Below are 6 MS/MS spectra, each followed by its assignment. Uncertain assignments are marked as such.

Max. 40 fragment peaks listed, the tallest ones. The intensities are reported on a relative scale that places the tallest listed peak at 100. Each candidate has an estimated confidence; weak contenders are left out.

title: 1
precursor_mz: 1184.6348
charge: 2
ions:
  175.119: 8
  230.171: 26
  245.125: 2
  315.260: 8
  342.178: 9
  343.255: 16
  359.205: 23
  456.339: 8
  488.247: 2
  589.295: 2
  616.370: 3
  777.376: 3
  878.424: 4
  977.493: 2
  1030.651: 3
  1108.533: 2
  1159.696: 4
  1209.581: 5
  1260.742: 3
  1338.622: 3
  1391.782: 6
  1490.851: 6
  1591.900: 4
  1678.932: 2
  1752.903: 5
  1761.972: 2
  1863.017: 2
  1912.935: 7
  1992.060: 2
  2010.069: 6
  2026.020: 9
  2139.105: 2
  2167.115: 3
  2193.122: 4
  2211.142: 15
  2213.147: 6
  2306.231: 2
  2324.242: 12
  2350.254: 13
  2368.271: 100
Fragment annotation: {"175.119": "y1", "359.205": "y3", "488.247": "y4", "589.295": "y5", "777.376": "y7", "878.424": "y8", "977.493": "y9", "1108.533": "y10", "1209.581": "y11", "1338.622": "y12", "1752.903": "y14", "1912.935": "y15", "2026.020": "y16", "343.255": "b1", "456.339": "b2", "616.370": "b3", "1030.651": "b5", "1159.696": "b6", "1260.742": "b7", "1391.782": "b8", "1490.851": "b9", "1591.900": "b10", "1678.932": "b11", "2010.069": "b14", "245.125": "y2-NH3", "342.178": "y3-NH3", "1761.972": "b12-H2O", "1863.017": "b13-H2O", "1992.060": "b14-H2O", "315.260": "a1", "2368.271": "p", "230.171": "whole tag"}
Call: (+229.16)-LLC(+57.02)GK(+229.16)ETMVTSTTEPSR 0.99
Monoisotopic mass: 2367.2544 Da
Measured neutral mass: 2367.255 Da

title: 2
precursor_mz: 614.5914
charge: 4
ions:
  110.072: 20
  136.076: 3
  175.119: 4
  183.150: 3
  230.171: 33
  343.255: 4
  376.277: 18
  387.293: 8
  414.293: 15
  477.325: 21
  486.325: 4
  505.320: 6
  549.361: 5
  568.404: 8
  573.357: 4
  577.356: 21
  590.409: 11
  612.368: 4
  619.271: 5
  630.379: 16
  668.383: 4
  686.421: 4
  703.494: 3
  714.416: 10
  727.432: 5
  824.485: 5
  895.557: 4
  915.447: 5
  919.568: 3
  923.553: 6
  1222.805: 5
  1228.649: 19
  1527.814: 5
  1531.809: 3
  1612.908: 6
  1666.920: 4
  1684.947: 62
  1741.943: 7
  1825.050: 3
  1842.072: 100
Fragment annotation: {"376.277": "y1", "505.320": "y2", "668.383": "y3", "915.447": "y5", "1531.809": "y8", "1741.943": "y10", "343.255": "b1", "414.293": "b2", "577.356": "b3", "714.416": "b4", "549.361": "a3", "686.421": "a4", "568.404": "int(PLK(+229.16))", "110.072": "imm. H", "136.076": "imm. Y", "230.171": "whole tag"}
Call: (+229.16)-LAYHPLK(+229.16)MQSC(+57.02)YEK(+229.16) 0.99
Monoisotopic mass: 2454.3372 Da
Measured neutral mass: 2454.336 Da

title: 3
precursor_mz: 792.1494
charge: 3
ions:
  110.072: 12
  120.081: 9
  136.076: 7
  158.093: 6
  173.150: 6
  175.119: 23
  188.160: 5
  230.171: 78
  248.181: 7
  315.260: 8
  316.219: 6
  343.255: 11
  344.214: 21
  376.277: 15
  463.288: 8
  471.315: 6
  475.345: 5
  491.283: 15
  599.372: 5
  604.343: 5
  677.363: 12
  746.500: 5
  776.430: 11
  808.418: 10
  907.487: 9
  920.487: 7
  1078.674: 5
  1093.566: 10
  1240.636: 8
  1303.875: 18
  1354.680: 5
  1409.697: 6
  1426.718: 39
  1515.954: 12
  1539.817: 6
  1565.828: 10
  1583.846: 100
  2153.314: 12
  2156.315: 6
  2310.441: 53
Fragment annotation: {"376.277": "y1", "475.345": "y2", "746.500": "y5", "1303.875": "y8", "1515.954": "y10", "343.255": "b1", "471.315": "b2", "599.372": "b3", "315.260": "a1", "230.171": "whole tag"}
Call: (+229.16)-IQQM(+15.99)LPDK(+229.16)SIASLVK(+229.16) 0.90
Monoisotopic mass: 2373.4274 Da
Measured neutral mass: 2373.426 Da

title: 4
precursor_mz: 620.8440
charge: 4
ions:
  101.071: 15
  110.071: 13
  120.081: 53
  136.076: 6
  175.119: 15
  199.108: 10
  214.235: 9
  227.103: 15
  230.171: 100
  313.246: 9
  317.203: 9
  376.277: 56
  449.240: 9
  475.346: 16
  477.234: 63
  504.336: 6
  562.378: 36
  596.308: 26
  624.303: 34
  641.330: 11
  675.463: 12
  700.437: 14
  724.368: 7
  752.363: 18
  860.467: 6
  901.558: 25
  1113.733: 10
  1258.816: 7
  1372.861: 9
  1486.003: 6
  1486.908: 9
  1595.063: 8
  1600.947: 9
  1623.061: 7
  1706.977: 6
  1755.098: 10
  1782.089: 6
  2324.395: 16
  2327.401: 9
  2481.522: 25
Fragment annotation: {"376.277": "y1", "475.346": "y2", "562.378": "y3", "675.463": "y4", "901.558": "y6", "1258.816": "y7", "1372.861": "y8", "1486.908": "y9", "1600.947": "y10", "317.203": "b1", "477.234": "b2", "624.303": "b3", "752.363": "b4", "449.240": "a2", "596.308": "a3", "724.368": "a4", "199.108": "int(PE-CO)", "227.103": "int(PE)", "101.071": "imm. Q", "120.081": "imm. F", "230.171": "whole tag"}
Call: (+229.16)-SC(+57.02)FQQNNNK(+229.16)PEISVK(+229.16) 0.99
Monoisotopic mass: 2479.3462 Da
Measured neutral mass: 2479.347 Da

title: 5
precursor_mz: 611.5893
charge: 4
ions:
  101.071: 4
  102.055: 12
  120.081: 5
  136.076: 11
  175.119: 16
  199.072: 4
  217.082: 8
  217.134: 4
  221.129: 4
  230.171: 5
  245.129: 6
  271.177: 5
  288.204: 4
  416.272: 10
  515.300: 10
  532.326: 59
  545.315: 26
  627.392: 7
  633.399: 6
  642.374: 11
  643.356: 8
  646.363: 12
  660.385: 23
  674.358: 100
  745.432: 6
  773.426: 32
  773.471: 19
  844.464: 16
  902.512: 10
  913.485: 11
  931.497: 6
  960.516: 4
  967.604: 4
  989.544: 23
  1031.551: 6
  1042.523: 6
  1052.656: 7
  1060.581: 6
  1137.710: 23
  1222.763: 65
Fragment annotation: {"175.119": "y1", "960.516": "b6", "1031.551": "b7", "989.544": "y17-H2O^2", "101.071": "imm. Q", "102.055": "imm. E", "120.081": "imm. F", "136.076": "imm. Y", "230.171": "whole tag"}
Call: (+229.16)-AFLDFHALPYQVVEVNPVR 0.60; alternatively (+229.16)-AIFIDTHNRNSGAFQPRLR picked at isotope +1 0.10
Measured neutral mass: 2442.328 Da

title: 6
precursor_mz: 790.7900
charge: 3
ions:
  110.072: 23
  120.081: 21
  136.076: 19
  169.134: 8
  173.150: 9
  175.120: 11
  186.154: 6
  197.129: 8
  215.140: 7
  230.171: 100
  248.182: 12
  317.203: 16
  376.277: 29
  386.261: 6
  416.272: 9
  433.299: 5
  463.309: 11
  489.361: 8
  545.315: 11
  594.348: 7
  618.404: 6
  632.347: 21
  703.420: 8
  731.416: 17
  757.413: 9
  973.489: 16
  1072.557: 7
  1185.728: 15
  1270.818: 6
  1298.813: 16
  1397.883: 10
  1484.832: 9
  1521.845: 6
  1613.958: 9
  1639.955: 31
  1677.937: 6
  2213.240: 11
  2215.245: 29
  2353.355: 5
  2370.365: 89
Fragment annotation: {"376.277": "y1", "463.309": "y2", "594.348": "y3", "757.413": "y4", "973.489": "y6", "1072.557": "y7", "1639.955": "y10", "317.203": "b1", "416.272": "b2", "545.315": "b3", "632.347": "b4", "731.416": "b5", "1185.728": "b7", "1298.813": "b8", "1397.883": "b9", "1613.958": "b11", "703.420": "a5", "1270.818": "a8", "2370.365": "p", "136.076": "imm. Y", "230.171": "whole tag"}
Call: (+229.16)-SVESVPK(+229.16)LVSEYMSK(+229.16) 0.99
Monoisotopic mass: 2369.3485 Da
Measured neutral mass: 2369.348 Da

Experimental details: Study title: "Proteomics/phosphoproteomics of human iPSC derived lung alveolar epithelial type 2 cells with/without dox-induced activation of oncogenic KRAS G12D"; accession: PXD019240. The analysed material came from Homo sapiens. Proteins were proteolysed with trypsin. Instrument = Q Exactive HF-X. Fragment peaks have been charge-reduced to 1+ wherever their charge could be determined.